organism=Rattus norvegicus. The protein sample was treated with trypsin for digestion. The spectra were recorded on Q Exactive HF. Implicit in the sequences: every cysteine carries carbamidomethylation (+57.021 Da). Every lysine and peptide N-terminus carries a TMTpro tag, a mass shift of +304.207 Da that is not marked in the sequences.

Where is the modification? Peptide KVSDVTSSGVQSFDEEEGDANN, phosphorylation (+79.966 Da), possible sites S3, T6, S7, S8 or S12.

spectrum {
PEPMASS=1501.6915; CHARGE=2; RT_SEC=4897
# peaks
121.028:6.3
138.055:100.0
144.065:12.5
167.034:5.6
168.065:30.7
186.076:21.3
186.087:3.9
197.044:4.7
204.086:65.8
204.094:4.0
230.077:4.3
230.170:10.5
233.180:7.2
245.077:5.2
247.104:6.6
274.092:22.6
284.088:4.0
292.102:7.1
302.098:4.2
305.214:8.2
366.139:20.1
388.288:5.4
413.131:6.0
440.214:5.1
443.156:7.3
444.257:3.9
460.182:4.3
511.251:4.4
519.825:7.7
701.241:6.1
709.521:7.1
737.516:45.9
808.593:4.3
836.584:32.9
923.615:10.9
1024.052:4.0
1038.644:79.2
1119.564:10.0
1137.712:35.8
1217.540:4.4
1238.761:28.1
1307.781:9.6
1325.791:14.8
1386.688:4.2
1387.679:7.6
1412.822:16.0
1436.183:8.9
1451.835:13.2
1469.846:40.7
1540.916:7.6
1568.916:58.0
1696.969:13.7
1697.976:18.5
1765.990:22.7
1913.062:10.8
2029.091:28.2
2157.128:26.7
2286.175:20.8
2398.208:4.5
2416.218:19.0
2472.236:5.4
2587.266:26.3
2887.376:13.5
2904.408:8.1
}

The modification must be on S12, not on S8, to fit b8 at 1412.822, b9 at 1469.846 and b10 at 1568.916. There is a fit between b8 at 1412.822, b9 at 1469.846 and b10 at 1568.916 and S12, and none between b8 at 1412.822, b9 at 1469.846 and b10 at 1568.916 and S7. The signal assigned to b6 at 1238.761, b9 at 1469.846 and b10 at 1568.916 is compatible with S12 and not with T6. Modification site S12, peptide KVSDVTSSGVQS(ph)FDEEEGDANN.

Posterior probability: 99%
Fragment assignments: AN internal 186.087, y2-NH3 230.077, DE internal 245.077, y2 247.104, EGD-H2O internal 284.088, EGD internal 302.098, tag ion 305.214, a1 709.521, b1 737.516, a2 808.593, b2 836.584, b3 923.615, b4 1038.644, b5 1137.712, b6 1238.761, b7-H2O 1307.781, b7 1325.791, b21-H3PO4++ 1386.688, b8 1412.822, b9-H2O 1451.835, b9 1469.846, a10 1540.916, b10 1568.916, b11 1696.969, b11 isotope 1697.976, b12-H3PO4 1765.990, b13-H3PO4 1913.062, b15-H3PO4 2157.128, b16-H3PO4 2286.175, b18-H3PO4 2472.236, b19-H3PO4 2587.266